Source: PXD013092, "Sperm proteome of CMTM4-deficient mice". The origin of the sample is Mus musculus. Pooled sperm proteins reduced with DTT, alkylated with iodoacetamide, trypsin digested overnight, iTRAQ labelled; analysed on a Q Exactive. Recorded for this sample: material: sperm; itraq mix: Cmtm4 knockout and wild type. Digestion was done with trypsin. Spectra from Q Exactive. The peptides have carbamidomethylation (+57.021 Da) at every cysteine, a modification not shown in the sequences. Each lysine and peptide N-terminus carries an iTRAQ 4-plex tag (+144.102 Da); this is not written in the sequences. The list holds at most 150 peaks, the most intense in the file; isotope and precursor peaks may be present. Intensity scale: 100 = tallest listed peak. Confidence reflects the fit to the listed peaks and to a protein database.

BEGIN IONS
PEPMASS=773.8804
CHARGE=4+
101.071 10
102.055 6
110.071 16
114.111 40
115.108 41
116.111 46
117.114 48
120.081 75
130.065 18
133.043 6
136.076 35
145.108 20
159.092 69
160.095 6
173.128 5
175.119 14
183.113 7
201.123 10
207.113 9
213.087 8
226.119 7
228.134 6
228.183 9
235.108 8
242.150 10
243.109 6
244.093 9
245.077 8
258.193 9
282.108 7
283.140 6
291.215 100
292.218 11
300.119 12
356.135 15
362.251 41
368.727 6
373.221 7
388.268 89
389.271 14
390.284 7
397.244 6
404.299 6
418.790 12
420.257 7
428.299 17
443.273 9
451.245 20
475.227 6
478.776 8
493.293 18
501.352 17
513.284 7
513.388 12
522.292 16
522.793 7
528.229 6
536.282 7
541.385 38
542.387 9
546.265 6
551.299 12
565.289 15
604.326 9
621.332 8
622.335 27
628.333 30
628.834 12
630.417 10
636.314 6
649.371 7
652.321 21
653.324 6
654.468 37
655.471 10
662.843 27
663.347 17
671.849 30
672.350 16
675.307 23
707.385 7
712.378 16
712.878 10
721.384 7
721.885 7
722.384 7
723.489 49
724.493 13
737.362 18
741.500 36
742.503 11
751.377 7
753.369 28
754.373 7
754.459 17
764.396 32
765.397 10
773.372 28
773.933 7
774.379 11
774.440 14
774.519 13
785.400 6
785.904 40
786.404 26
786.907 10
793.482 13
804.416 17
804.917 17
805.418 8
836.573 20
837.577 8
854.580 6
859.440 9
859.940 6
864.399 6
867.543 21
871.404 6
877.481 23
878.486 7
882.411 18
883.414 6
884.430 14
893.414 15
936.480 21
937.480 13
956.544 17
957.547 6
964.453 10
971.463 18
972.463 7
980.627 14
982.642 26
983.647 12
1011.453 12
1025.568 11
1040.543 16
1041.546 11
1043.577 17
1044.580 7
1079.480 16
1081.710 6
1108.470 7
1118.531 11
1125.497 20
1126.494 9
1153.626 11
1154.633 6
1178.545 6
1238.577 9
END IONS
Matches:
#1 KNVYYSPDSVEFWAFSFDEMAK [0.99]
Monoisotopic mass: 3091.5003 Da
Precursor mass error: -2.5 ppm
Share of listed intensity explained: 45%
Bond coverage: 17 of 21
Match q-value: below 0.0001
Source protein: Gastric triacylglycerol lipase (Lipf, Q9CPP7)
Location: 125-146
Species: Mus musculus
Annotated peaks:
291.215  y1
362.251  y2
493.293  y3
622.335  y4
737.362  y5
884.430  y6
971.463  y7
1118.531  y8
630.417  b3
793.482  b4
397.244  b4^2+
956.544  b5
478.776  b5^2+
1043.577  b6
522.292  b6^2+
628.333  b8^2+
671.849  b9^2+
721.384  b10^2+
785.904  b11^2+
859.440  b12^2+
604.326  y4-H2O
1025.568  b6-H2O
513.284  b6-H2O^2+
662.843  b9-H2O^2+
712.378  b10-H2O^2+
282.108  internal SPD-H2O
300.119  internal SPD
528.229  internal PDSVE
102.055  imm. E
120.081  imm. F
136.076  imm. Y
159.092  imm. W
145.108  tag ion
114.111  reporter ion
115.108  reporter ion
116.111  reporter ion
117.114  reporter ion
160.095  imm. W 13C
292.218  y1 13C
522.793  b6^2+ 13C
628.834  b8^2+ 13C
663.347  b9-H2O^2+ 13C
672.350  b9^2+ 13C
712.878  b10-H2O^2+ 13C
721.885  b10^2+ 13C
722.384  b10^2+ 13C2
786.404  b11^2+ 13C
786.907  b11^2+ 13C2
859.940  b12^2+ 13C
957.547  b5 13C
972.463  y7 13C
1044.580  b6 13C